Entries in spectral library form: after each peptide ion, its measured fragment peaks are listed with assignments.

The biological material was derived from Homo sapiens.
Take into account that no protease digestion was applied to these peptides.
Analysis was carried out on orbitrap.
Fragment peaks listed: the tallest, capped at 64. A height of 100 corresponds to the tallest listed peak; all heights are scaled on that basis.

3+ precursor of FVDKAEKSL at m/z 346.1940
```text
* 120.08 : 100 = F immonium
* 125.06 : 3
* 129.10 : 45
* 132.10 : 12 = y1
* 136.06 : 3
* 136.08 : 70
* 147.04 : 3
* 153.09 : 2
* 162.08 : 4
* 167.07 : 3
* 169.10 : 3
* 170.09 : 10
* 173.13 : 4
* 175.12 : 3
* 187.11 : 11
* 187.14 : 25
* 201.12 : 5 = y2-H2O
* 209.09 : 3
* 215.10 : 3
* 219.14 : 6 = y2
* 219.15 : 9 = a2
* 225.10 : 7
* 237.13 : 6 = b4-NH3++
* 240.14 : 7
* 244.13 : 4
* 245.15 : 8
* 245.23 : 4
* 251.13 : 3
* 260.99 : 3
* 265.12 : 2
* 265.15 : 2
* 283.12 : 2
* 286.17 : 2
* 293.10 : 3
* 293.14 : 6
* 310.20 : 3
* 311.12 : 3
* 311.15 : 6
* 312.13 : 2
* 328.18 : 2
* 328.21 : 15
* 337.17 : 15 = b6-NH3++
* 338.21 : 2 = y6++
* 353.19 : 2
* 383.20 : 7
* 416.22 : 4 = int. AEKS
* 444.21 : 2 = int. DKAE
* 451.23 : 7
* 476.27 : 3 = y4
* 509.25 : 2
* 530.26 : 2
* 539.33 : 2
* 547.31 : 7 = y5
* 567.33 : 4
* 572.31 : 3
* 623.32 : 3
* 640.34 : 2
* 657.36 : 4
* 658.35 : 12
* 675.41 : 5 = y6
* 677.35 : 4
* 691.37 : 11
* 691.48 : 38
* 790.44 : 13 = y7
```
Estimated probability: 99%